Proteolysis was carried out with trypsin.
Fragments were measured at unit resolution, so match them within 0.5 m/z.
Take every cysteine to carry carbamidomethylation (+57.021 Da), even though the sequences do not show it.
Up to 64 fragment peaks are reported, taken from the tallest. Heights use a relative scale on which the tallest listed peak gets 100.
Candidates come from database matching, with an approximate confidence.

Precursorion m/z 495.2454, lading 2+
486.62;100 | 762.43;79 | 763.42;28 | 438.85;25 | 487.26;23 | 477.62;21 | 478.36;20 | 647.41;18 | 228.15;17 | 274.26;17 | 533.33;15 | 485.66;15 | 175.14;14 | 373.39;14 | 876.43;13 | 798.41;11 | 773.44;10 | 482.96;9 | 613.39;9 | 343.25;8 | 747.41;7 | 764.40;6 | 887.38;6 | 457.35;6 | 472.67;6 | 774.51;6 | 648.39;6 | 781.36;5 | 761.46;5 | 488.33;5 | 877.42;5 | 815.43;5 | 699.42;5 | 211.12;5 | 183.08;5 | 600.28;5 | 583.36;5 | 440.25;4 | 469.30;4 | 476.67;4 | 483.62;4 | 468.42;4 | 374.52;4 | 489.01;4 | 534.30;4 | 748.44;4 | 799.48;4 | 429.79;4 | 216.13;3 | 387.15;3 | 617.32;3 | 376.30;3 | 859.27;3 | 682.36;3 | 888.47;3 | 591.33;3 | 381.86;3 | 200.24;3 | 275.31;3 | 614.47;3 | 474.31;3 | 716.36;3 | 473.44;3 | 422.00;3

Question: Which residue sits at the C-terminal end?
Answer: Arginine (R)

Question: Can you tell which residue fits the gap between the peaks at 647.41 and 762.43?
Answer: Between the peaks lies a gap of 115.02, matching aspartate (D), for which the residue mass is 115.03.

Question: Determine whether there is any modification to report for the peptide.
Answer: The answer is no.

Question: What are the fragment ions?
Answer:
- 175.14: y1 +R
- 274.26: y2 +V
- 373.39: y3 +V
- 533.33: y4 +C
- 647.41: y5 +N
- 762.43: y6 +D
- 876.43: y7 +N
- 438.85: y7++
- 228.15: b2 +LN
- 343.25: b3 +D
- 457.35: b4 +N
- 617.32: b5 +C
- 716.36: b6 +V
- 815.43: b7 +V
- 211.12: b2-NH3
- 440.25: b4-NH3
- 600.28: b5-NH3
- 699.42: b6-NH3
- 798.41: b7-NH3
- 200.24: a2
- 486.62: parent-H2O++
- 374.52: y3 isotope
- 534.30: y4 isotope
- 648.39: y5 isotope
- 763.42: y6 isotope
- 799.48: b7-NH3 isotope
- 877.42: y7 isotope

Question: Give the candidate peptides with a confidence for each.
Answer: LNDNCVVR - very strong

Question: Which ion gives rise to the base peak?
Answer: At m/z 486.62 the ion is parent-H2O++, which denotes the whole peptide after loss of water.

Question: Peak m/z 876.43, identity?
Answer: m/z 876.43 is due to y7, that is, the last 7 residues (NDNCVVR), charge 1+.